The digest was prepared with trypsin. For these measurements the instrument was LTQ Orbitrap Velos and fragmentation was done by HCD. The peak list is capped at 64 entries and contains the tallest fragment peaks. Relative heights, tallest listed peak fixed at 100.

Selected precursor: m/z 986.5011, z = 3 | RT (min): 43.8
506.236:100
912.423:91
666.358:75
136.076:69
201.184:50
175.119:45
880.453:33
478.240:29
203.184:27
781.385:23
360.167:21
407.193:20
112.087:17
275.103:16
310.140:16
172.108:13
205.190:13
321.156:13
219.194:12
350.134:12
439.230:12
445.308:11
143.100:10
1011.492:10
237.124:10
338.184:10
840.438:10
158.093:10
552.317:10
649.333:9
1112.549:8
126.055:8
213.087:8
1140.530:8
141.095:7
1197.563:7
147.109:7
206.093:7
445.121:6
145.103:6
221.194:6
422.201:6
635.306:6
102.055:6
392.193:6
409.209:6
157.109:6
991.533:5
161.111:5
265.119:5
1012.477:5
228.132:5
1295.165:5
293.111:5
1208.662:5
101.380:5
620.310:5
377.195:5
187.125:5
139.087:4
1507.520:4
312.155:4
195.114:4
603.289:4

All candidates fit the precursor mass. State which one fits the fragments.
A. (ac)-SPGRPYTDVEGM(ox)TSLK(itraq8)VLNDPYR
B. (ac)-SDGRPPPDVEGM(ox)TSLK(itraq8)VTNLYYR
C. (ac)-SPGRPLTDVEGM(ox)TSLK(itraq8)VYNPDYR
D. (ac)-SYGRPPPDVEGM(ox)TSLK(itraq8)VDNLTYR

D, (ac)-SYGRPPPDVEGM(ox)TSLK(itraq8)VDNLTYR. Matching the b and y ions to the spectrum gives 2 for A, 2 for B, 2 for C and 15 for D.

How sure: 99%
Assignments:
* 175.119 = y1 +R
* 338.184 = y2 +Y
* 439.230 = y3 +T
* 552.317 = y4 +L
* 666.358 = y5 +N
* 781.385 = y6 +D
* 880.453 = y7 +V
* 293.111 = b2 +(ac)-SY
* 350.134 = b3 +G
* 506.236 = b4 +R
* 603.289 = b5 +P
* 912.423 = b8 +PPD
* 1011.492 = b9 +V
* 1140.530 = b10 +E
* 1197.563 = b11 +G
* 157.109 = y1-H2O
* 158.093 = y1-NH3
* 321.156 = y2-NH3
* 422.201 = y3-NH3
* 649.333 = y5-NH3
* 275.103 = b2-H2O
* 102.055 = a1
* 265.119 = a2
* 478.240 = a4
* 1112.549 = a10
* 195.114 = int. PP
* 213.087 = int. PD
* 228.132 = int. NL
* 310.140 = int. PPD
* 312.155 = int. PDV
* 377.195 = int. YGR
* 407.193 = int. PPPD
* 409.209 = int. PPDV
* 635.306 = int. PPPDVE
* 112.087 = imm. R-NH3
* 136.076 = imm. Y